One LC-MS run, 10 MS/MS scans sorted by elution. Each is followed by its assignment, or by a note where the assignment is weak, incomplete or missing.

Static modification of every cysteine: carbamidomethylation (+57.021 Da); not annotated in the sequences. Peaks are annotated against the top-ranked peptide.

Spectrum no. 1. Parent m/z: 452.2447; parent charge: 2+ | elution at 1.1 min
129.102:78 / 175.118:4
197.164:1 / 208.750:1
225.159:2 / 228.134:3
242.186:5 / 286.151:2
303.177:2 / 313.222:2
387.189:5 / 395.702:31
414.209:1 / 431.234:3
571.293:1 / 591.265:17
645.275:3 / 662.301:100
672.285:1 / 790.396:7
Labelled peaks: 175.12 y1 +R, 303.18 y2 +Q, 431.23 y3 +Q, 591.27 y4 +C, 662.30 y5 +A, 790.40 y6 +K, 395.70 y6++, 242.19 b2 +LK, 313.22 b3 +A, 286.15 y2-NH3, 414.21 y3-NH3, 645.28 y5-NH3, 387.19 y6-NH3++, 225.16 b2-NH3
Proposed sequence: LKACQQR
Match confidence: 99%
Intensity explained: 68%
Protein match: NADH dehydrogenase [ubiquinone] 1 beta subcomplex subunit 10 (NDUFB10, O96000)
Location: 104-110
Species: Homo sapiens

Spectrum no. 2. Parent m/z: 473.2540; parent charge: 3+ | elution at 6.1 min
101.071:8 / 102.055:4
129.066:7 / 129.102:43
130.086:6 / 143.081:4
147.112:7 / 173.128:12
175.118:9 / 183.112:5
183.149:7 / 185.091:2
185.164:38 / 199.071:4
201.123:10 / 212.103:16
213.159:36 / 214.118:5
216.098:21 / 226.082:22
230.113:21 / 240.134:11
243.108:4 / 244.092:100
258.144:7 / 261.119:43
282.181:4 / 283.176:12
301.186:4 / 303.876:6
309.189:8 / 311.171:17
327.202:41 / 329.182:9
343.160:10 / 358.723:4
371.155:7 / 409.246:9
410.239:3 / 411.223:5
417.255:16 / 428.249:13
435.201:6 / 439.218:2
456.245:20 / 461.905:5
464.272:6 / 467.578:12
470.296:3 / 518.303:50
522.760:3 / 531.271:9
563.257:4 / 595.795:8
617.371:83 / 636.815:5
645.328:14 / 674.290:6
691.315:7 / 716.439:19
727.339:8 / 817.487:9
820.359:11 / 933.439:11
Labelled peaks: 147.11 y1 +K, 435.20 y3 +CQ, 563.26 y4 +Q, 691.32 y5 +Q, 820.36 y6 +E, 933.44 y7 +L, 531.27 y8++ +K, 595.80 y9++ +E, 645.33 y10++ +V, 428.25 b7++, 129.10 y1-H2O, 130.09 y1-NH3, 258.14 y2-NH3, 674.29 y5-NH3, 522.76 y8-NH3++, 636.82 y10-NH3++, 467.58 precursor-NH3+++, 101.07 Imm-Q, 102.06 Imm-E
Proposed sequence: KVEKLEQQCQK
Match confidence: 90%
Intensity explained: 20%
Protein match: Exocyst complex component 5 (EXOC5, O00471)
Location: 63-73
Species: Homo sapiens

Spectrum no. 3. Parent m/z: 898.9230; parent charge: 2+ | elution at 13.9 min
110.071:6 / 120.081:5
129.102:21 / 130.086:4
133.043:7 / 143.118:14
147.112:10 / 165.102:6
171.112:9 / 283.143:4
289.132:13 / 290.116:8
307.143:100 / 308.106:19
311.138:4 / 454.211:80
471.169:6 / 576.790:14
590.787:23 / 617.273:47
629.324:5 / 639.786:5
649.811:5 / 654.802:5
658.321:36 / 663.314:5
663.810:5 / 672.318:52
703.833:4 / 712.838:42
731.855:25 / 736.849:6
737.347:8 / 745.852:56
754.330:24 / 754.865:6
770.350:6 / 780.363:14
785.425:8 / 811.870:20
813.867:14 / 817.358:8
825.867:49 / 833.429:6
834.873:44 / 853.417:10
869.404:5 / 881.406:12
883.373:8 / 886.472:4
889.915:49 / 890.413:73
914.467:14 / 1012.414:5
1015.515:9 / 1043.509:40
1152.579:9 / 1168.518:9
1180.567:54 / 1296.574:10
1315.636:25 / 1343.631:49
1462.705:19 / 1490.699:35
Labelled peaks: 147.11 y1 +K, 307.14 y2 +C, 454.21 y3 +F, 617.27 y4 +Y, 754.33 y5 +H, 883.37 y6 +E, 1012.41 y7 +E, 1168.52 y8 +R, 1296.57 y9 +Q, 712.84 y10++ +K, 770.35 y11++ +D, 813.87 y12++ +S, 171.11 b2 +GL, 629.32 b6, 785.43 b7 +R, 914.47 b8 +E, 1043.51 b9 +E, 1180.57 b10 +H, 590.79 b10++, 1343.63 b11 +Y, 672.32 b11++, 1490.70 b12 +F, 745.85 b12++, 825.87 b13++ +C, 129.10 y1-H2O, 130.09 y1-NH3, 289.13 y2-H2O, 290.12 y2-NH3, 639.79 y9-H2O++, 703.83 y10-H2O++, 663.31 b11-H2O++, 663.81 b11-NH3++, 736.85 b12-H2O++, 737.35 b12-NH3++, 817.36 b13-NH3++, 143.12 a2, 886.47 a8, 1015.52 a9, 1152.58 a10, 1315.64 a11, 1462.71 a12, 889.92 precursor-H2O++, 890.41 precursor-NH3++, 283.14 internal YF-CO, 308.11 internal FC, 311.14 internal YF, 471.17 internal YFC, 110.07 Imm-H, 120.08 Imm-F, 133.04 Imm-C(cam)
Proposed sequence: GLSDKQREEHYFCK
Match confidence: 99%
Intensity explained: 84%
Protein match: ADP-ribose glycohydrolase MACROD1 (MACROD1, Q9BQ69)
Location: 104-117
Species: Homo sapiens

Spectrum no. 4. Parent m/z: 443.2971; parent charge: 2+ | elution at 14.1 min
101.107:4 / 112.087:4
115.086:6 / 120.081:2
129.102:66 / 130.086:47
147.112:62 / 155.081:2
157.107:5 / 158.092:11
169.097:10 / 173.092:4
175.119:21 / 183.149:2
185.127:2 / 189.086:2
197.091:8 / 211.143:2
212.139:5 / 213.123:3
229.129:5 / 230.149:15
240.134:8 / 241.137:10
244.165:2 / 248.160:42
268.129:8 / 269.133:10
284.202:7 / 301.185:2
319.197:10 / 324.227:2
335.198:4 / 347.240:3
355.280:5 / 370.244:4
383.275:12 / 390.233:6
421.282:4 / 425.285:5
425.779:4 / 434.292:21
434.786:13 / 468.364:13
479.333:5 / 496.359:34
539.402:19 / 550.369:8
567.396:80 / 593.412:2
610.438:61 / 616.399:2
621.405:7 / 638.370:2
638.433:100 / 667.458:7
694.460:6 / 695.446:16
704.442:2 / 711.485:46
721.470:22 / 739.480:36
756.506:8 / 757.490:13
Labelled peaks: 147.11 y1 +K, 248.16 y2 +T, 319.20 y3 +A, 390.23 y4 +A, 616.40 y6 +II, 383.28 b3 +RLI, 496.36 b4 +I, 567.40 b5 +A, 284.20 b5++, 638.43 b6 +A, 739.48 b7 +T, 370.24 b7++, 129.10 y1-H2O, 130.09 y1-NH3, 230.15 y2-H2O, 301.19 y3-H2O, 479.33 b4-NH3, 550.37 b5-NH3, 621.41 b6-NH3, 721.47 b7-H2O, 355.28 a3, 468.36 a4, 539.40 a5, 610.44 a6, 711.49 a7, 434.29 precursor-H2O++, 434.79 precursor-NH3++, 155.08 internal AT-H2O, 173.09 internal AT, 185.13 internal IA, 101.11 Imm-K, 112.09 Imm-R-NH3
Proposed sequence: RLIIAATK
Match confidence: 99%
Intensity explained: 79%
Protein match: Titin (TTN, Q8WZ42)
Location: 2675-2682
Species: Homo sapiens

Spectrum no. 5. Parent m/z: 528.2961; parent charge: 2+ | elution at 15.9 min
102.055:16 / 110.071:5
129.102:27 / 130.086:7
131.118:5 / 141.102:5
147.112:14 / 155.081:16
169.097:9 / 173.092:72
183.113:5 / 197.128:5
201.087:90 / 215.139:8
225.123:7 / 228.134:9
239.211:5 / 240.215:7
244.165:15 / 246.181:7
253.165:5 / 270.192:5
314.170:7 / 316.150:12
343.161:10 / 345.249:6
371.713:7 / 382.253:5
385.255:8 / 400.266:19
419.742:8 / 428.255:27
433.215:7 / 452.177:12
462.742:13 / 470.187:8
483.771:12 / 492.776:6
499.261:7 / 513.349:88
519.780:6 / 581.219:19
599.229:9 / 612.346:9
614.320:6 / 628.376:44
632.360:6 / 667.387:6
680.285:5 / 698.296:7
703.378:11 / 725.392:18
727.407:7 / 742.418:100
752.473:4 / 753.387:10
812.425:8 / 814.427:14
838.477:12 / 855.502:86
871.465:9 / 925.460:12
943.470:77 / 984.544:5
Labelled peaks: 147.11 y1 +K, 244.17 y2 +P, 400.27 y3 +R, 513.35 y4 +I, 628.38 y5 +D, 742.42 y6 +N, 371.71 y6++, 855.50 y7 +L, 428.26 y7++, 984.54 y8 +E, 492.78 y8++, 201.09 b2 +AE, 314.17 b3 +L, 812.43 b7, 129.10 y1-H2O, 130.09 y1-NH3, 382.25 y3-H2O, 725.39 y6-NH3, 838.48 y7-NH3, 419.74 y7-NH3++, 483.77 y8-H2O++, 173.09 a2, 519.78 precursor-NH3++, 228.13 internal LN, 270.19 internal IR, 343.16 internal LND, 499.26 internal NDIR, 102.06 Imm-E
Proposed sequence: AELNDIRPK
Match confidence: 99%
Intensity explained: 67%
Protein match: Dystrophin (DMD, P11532)
Location: 1722-1730
Species: Homo sapiens

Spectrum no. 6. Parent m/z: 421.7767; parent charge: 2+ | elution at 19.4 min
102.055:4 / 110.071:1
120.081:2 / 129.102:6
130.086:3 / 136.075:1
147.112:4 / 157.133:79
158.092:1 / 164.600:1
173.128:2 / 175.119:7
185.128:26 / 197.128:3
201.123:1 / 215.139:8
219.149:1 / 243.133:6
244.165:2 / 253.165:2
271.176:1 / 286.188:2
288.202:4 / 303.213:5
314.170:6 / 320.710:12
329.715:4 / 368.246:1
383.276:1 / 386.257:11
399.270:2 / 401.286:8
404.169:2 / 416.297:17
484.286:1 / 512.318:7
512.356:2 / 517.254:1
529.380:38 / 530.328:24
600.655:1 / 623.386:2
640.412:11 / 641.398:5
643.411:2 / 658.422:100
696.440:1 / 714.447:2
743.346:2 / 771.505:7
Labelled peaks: 147.11 y1 +K, 303.21 y2 +R, 416.30 y3 +L, 529.38 y4 +I, 658.42 y5 +E, 329.72 y5++, 771.51 y6 +L, 386.26 y6++, 185.13 b2 +AL, 314.17 b3 +E, 696.44 b6 +ILR, 129.10 y1-H2O, 130.09 y1-NH3, 286.19 y2-NH3, 399.27 y3-NH3, 512.36 y4-NH3, 640.41 y5-H2O, 641.40 y5-NH3, 320.71 y5-H2O++, 157.13 a2, 215.14 internal LE-CO, 243.13 internal LE, 383.28 internal ILR, 512.32 internal EILR, 102.06 Imm-E
Proposed sequence: ALEILRK
Match confidence: 80%
Runners-up: AIELLRK (10%); ALELLRK (10%)
These differ only by I and L, which have the same mass.

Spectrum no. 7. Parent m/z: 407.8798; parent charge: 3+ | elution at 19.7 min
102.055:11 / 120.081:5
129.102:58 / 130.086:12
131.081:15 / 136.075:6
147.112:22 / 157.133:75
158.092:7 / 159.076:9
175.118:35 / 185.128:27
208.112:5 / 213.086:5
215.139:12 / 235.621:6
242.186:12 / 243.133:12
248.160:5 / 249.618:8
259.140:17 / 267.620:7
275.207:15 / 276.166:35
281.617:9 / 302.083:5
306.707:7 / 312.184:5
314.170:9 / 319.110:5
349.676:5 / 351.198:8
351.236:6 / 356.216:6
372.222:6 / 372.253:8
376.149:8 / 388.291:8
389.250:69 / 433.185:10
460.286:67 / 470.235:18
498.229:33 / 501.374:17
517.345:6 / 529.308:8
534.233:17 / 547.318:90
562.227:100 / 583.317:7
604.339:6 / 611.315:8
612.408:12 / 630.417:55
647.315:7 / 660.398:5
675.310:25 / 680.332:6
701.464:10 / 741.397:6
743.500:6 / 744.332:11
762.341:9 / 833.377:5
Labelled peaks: 175.12 y1 +R, 276.17 y2 +T, 389.25 y3 +L, 460.29 y4 +A, 547.32 y5 +S, 660.40 y6 +L, 433.19 b3 +M[+15.9949]RE, 562.23 b4 +E, 281.62 b4++, 675.31 b5 +L, 762.34 b6 +S, 833.38 b7 +A, 158.09 y1-NH3, 259.14 y2-NH3, 372.22 y3-NH3, 529.31 y5-H2O, 498.23 b4-CH4SO, 744.33 b6-H2O, 534.23 a4, 647.32 a5, 611.32 precursor++, 131.08 internal SA-CO, 157.13 internal AL-CO, 159.08 internal SA, 185.13 internal AL, 215.14 internal LT, 243.13 internal EL, 102.06 Imm-E
Proposed sequence: M[+15.9949]REELSALTR
Match confidence: 99%
Intensity explained: 65%
Protein match: Synemin (SYNM, O15061)
Location: 964-973
Species: Homo sapiens

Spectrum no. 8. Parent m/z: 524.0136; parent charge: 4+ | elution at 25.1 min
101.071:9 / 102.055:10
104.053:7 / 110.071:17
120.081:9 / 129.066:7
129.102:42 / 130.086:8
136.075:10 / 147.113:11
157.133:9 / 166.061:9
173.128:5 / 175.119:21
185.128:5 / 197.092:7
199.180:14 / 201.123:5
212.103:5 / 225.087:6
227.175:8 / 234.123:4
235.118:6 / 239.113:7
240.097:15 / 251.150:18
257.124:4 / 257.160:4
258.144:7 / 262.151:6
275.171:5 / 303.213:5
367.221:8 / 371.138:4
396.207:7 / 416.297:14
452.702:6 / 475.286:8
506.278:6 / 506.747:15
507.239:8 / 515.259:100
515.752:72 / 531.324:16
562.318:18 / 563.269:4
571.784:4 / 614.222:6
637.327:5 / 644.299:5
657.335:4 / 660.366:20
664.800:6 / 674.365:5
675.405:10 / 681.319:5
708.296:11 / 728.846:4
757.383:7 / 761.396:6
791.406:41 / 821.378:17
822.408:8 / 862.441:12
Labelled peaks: 147.11 y1 +K, 275.17 y2 +Q, 475.29 y4 +SL, 562.32 y5 +S, 675.41 y6 +L, 251.15 b2 +IH, 657.34 b6, 571.78 b10++, 129.10 y1-H2O, 130.09 y1-NH3, 257.16 y2-H2O, 258.14 y2-NH3, 563.27 b10-NH3++, 101.07 Imm-Q, 102.06 Imm-E, 104.05 Imm-M, 110.07 Imm-H, 120.08 Imm-F
Proposed sequence: IHTTGFKDQNEM[+15.9949]LSSLQK
Match confidence: 90%
Intensity explained: 25%
Protein match: Dystrophin (DMD, P11532)
Location: 585-602
Species: Homo sapiens

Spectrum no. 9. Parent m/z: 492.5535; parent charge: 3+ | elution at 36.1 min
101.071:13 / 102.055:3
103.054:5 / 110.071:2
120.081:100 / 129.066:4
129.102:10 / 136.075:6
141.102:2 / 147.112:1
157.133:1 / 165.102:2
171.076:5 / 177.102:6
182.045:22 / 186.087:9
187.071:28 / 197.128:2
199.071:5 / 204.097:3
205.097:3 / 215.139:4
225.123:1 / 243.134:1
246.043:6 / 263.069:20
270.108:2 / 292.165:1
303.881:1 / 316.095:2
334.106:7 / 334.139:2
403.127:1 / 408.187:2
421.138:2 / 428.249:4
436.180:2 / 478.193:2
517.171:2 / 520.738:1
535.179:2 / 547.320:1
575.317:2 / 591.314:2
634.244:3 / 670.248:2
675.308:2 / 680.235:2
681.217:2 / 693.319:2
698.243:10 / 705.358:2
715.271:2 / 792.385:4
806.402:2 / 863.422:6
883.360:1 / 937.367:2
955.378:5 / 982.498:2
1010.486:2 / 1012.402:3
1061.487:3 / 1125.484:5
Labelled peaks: 204.10 y2 +QG, 408.19 y4 +GF, 263.07 b2 +DM[+15.9949], 334.11 b3 +A, 421.14 b4 +S, 535.18 b5 +N, 698.24 b6 +Y, 955.38 b8 +KE, 478.19 b8++, 1125.48 b10 +LG, 186.09 y2-H2O, 187.07 y2-NH3, 334.14 y3-NH3, 199.07 b2-CH4SO, 270.11 b3-CH4SO, 316.10 b3-H2O, 403.13 b4-H2O, 517.17 b5-H2O, 634.24 b6-CH4SO, 680.24 b6-H2O, 681.22 b6-NH3, 937.37 b8-H2O, 1061.49 b10-CH4SO, 670.25 a6, 177.10 internal GF-CO, 205.10 internal GF, 215.14 internal EL-CO, 225.12 internal EL-H2O, 243.13 internal EL, 292.17 internal YK, 428.25 internal KELG, 436.18 internal ASNY, 101.07 Imm-Q, 102.06 Imm-E, 120.08 Imm-F, 136.08 Imm-Y
Proposed sequence: DM[+15.9949]ASNYKELGFQG
Match confidence: 99%
Intensity explained: 74%
Protein match: Myoglobin (MB, P02144)
Location: 142-154
Species: Homo sapiens

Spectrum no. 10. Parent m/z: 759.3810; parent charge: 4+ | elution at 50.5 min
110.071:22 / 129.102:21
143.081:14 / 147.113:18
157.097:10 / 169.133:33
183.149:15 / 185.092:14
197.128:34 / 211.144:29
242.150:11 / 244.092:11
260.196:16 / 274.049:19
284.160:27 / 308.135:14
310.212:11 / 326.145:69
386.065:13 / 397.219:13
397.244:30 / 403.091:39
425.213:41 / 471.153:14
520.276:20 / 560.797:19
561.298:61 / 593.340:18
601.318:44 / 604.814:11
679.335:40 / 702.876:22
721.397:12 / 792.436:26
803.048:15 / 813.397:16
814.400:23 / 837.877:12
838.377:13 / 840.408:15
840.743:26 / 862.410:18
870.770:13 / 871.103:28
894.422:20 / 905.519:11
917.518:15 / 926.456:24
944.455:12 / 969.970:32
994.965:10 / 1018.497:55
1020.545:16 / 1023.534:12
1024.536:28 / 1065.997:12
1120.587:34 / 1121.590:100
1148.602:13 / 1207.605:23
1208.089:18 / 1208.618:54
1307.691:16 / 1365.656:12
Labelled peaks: 147.11 y1 +K, 593.34 y5, 721.40 y6 +Q, 792.44 y7 +A, 905.52 y8 +L, 1020.55 y9 +D, 1148.60 y10 +Q, 870.77 y23+++, 326.15 b3 +STH, 425.21 b4 +V, 837.88 b15++, 894.42 b16++ +L, 129.10 y1-H2O, 308.14 b3-H2O, 397.22 a4, 110.07 Imm-H, 838.38 b15++ iso1, 871.10 y23+++ iso1
Proposed sequence: STHVPVGEDQVQHMELVQDLAQGFNKK
Match confidence: 90%
Intensity explained: 25%
Protein match: Tryptophan--tRNA ligase, mitochondrial (WARS2, Q9UGM6)
Location: 173-199
Species: Homo sapiens

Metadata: The sample was prepared from Homo sapiens. Sample conditions: material: right atrium biopsy; clinical group: mitral valve regurgitation; fraction: 11. Cleaved with trypsin. Fragmentation was carried out by HCD, with Q Exactive as the instrument.